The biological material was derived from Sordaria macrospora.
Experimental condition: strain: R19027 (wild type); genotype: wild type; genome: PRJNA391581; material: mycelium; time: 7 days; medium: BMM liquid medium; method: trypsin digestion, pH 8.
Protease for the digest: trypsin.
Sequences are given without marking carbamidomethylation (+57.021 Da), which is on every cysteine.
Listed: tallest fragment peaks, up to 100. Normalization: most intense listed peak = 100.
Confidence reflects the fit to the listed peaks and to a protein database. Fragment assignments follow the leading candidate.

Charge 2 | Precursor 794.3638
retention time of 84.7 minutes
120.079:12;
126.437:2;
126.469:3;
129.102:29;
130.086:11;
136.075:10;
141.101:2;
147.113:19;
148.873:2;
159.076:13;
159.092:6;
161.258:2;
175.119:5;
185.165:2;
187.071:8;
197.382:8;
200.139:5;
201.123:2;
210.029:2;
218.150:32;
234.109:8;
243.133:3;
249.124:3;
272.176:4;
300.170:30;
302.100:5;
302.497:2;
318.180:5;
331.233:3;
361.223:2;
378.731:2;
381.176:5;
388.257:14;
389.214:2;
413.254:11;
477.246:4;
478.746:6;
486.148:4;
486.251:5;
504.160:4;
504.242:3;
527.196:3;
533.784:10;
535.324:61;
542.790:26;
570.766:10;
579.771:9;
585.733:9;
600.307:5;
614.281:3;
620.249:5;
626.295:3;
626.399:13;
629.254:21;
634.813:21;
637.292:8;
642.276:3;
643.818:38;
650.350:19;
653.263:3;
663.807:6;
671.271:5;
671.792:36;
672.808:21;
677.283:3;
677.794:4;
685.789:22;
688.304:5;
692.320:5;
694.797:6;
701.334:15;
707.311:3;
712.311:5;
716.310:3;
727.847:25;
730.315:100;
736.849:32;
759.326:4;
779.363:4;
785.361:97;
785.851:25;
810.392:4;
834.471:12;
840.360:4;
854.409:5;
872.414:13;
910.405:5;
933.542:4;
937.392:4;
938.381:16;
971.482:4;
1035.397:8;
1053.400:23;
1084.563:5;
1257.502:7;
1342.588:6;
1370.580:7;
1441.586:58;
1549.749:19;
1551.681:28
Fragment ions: 785.36 -> precursor-H2O^2+, 535.32 -> y5, 643.82 -> y12^2+, 218.15 -> y2, 736.85 -> y14^2+, 129.10 -> y1-H2O, 542.79 -> y10^2+, 727.85 -> y14-H2O^2+, 785.85 -> precursor-NH3^2+, 1053.40 -> b10, 634.81 -> y12-H2O^2+, 147.11 -> y1, 701.33 -> y13^2+, 388.26 -> y4, 872.41 -> y8, 159.08 -> a2, 120.08 -> imm. F, 130.09 -> y1-NH3, 533.78 -> y10-H2O^2+, 187.07 -> b2, 1035.40 -> b10-H2O, 1370.58 -> b13, 1257.50 -> b12, 1342.59 -> a13, 200.14 -> y2-H2O, 854.41 -> y8-H2O, 688.30 -> y6, 302.10 -> b3, 1084.56 -> y10, 600.31 -> y11^2+, 486.25 -> y9^2+, 318.18 -> FGI internal, 671.27 -> y6-NH3, 692.32 -> y13-H2O^2+, 759.33 -> y7, 971.48 -> y9, 477.25 -> y9-H2O^2+, 504.16 -> b5, 486.15 -> b5-H2O, 716.31 -> b7, 331.23 -> y3, 201.12 -> y2-NH3
Interpretation: DADSDLVLADFGIAK plus a calcium ion in place of two protons (+37.947 Da), site not determined
Estimated probability: 90%
Protein: calcium/calmodulin-dependent protein kinase (SMACR_04619, A0A8S9A796)
Location: 154-168
Species: Sordaria macrospora